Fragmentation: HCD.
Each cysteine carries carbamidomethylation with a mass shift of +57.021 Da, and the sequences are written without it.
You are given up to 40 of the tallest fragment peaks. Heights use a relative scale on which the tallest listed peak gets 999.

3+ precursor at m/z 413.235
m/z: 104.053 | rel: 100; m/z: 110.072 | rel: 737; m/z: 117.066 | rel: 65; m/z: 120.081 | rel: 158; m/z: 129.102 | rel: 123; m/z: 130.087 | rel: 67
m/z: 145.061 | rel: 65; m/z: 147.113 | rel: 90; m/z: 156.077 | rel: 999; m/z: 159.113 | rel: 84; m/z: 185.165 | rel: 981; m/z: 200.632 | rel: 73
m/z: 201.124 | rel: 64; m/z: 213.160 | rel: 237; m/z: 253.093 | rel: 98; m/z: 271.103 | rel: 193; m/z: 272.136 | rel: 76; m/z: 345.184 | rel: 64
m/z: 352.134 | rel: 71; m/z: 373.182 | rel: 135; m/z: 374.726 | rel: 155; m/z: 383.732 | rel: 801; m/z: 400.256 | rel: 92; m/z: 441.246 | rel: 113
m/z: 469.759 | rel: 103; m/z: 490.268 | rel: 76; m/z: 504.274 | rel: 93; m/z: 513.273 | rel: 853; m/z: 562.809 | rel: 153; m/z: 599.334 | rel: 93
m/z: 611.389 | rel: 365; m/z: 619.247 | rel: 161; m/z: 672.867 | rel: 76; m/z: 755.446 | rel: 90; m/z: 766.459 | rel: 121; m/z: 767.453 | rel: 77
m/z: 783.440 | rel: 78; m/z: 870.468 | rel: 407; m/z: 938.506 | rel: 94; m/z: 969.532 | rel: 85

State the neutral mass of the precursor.
1236.683 Da, calculated as (m/z − 1.00728) × 3.

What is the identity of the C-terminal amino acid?
H (histidine).

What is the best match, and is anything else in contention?
* IVSGN[Deamidated]LRILDH - almost certain, 99%

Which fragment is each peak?
156.077 [y1], 271.103 [y2], 766.459 [y6], 383.732 [y6++], 441.246 [y7++], 938.506 [y8], 469.759 [y8++], 513.273 [y9++], 562.809 [y10++], 213.160 [b2], 253.093 [y2-H2O], 374.726 [y6-H2O++], 185.165 [a2], 117.066 [int. SG-CO], 145.061 [int. SG], 110.072 [immonium H]

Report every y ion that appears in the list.
y1, y2, y6, y7, y8, y9 and y10.

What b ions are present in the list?
b2.